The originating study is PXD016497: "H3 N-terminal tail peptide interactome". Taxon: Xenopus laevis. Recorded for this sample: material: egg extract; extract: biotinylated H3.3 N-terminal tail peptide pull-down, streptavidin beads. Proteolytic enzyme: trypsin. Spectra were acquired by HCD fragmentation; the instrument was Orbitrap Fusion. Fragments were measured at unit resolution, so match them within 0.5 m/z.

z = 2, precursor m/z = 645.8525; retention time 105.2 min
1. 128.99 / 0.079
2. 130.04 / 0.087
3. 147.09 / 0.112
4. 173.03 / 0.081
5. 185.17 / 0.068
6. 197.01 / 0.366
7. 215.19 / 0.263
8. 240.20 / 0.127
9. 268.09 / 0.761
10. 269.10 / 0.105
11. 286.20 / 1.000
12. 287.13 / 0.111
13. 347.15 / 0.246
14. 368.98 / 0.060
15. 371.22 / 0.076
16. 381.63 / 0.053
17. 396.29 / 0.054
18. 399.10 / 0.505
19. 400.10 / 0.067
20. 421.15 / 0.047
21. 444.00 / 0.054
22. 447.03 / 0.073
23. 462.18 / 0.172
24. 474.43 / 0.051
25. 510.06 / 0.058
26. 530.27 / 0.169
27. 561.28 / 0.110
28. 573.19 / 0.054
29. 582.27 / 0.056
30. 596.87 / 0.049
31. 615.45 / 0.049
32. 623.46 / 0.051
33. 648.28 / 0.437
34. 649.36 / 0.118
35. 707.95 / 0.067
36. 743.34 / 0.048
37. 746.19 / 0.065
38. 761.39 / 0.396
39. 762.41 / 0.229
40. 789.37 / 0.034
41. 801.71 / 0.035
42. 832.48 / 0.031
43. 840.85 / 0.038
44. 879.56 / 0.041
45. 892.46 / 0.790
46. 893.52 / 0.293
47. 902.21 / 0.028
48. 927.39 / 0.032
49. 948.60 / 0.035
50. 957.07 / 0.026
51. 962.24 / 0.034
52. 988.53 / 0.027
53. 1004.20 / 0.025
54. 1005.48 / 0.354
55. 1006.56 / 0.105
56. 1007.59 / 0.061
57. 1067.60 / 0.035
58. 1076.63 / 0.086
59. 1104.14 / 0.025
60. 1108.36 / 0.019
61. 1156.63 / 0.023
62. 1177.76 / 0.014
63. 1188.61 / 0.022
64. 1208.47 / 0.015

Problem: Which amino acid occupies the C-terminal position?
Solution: Lysine, K.

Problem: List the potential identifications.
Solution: {"(ac)-ATAIMLSVDSIK": "near certain, 99%"}

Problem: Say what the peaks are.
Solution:
128.99,y1-18
130.04,y1-17
147.09,y1
197.01,b2-18
215.19,b2
268.09,b3-18
286.20,b3
347.15,y3
371.22,a4
399.10,b4
400.10,b4 iso1
462.18,y4
530.27,b5
561.28,y5
648.28,y6
649.36,y6 iso1
743.34,y7-18
761.39,y7
762.41,y7 iso1
892.46,y8
893.52,y8 iso1
988.53,y9-17
1005.48,y9
1006.56,y9 iso1
1076.63,y10

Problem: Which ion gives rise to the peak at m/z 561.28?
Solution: The signal at m/z 561.28 is annotated y5: the last 5 residues (VDSIK), charge 1+.

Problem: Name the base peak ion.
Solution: m/z 286.20: b3, the first 3 residues (ATA), charge 1+.